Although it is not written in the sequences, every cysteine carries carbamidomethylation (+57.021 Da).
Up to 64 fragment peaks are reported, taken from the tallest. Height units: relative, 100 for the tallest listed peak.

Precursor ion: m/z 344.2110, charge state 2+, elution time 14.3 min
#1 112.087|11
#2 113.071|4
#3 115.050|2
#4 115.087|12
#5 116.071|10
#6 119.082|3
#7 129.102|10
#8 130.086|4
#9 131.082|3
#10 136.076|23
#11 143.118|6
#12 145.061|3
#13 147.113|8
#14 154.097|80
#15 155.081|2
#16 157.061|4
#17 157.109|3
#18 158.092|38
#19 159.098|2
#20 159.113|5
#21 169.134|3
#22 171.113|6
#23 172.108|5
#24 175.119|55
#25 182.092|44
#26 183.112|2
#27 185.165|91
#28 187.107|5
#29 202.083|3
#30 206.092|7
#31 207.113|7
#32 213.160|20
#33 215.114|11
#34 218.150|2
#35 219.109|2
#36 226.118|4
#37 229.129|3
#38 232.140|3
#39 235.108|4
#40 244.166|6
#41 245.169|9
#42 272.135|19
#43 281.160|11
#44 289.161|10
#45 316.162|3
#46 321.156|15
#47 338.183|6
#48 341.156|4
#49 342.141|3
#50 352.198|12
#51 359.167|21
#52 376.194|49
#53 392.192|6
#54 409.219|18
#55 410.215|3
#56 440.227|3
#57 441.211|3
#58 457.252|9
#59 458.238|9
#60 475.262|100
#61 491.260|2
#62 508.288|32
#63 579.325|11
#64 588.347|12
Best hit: VIVSGGR [firm, 99%]
Molecular formula: C29H54N10O9; Explained intensity: 55%; Backbone bonds with an ion: 6 of 6; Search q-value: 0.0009; Source protein: LD07532p (wal, Q7KLW5); Location: 227-233; Taxon: Drosophila melanogaster
Peak identities: 175.12 y1 | 232.14 y2 | 289.16 y3 | 376.19 y4 | 475.26 y5 | 588.35 y6 | 213.16 b2 | 157.11 y1-H2O | 158.09 y1-NH3 | 215.11 y2-NH3 | 272.14 y3-NH3 | 359.17 y4-NH3 | 457.25 y5-H2O | 458.24 y5-NH3 | 229.13 y5-H2O++ | 185.17 a2 | 115.05 int. GG | 145.06 int. SG | 159.11 int. VS-CO | 187.11 int. VS | 202.08 int. SGG | 112.09 immonium R-NH3 | 159.10 y1-NH3 isotope

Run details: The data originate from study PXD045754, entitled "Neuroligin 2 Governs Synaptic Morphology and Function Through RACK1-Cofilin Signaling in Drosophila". Organism: Drosophila melanogaster. Sample details: extract: affinity pull-down. Proteins were cut into peptides with trypsin. Instrument used: Q Exactive. Fragmentation used: HCD.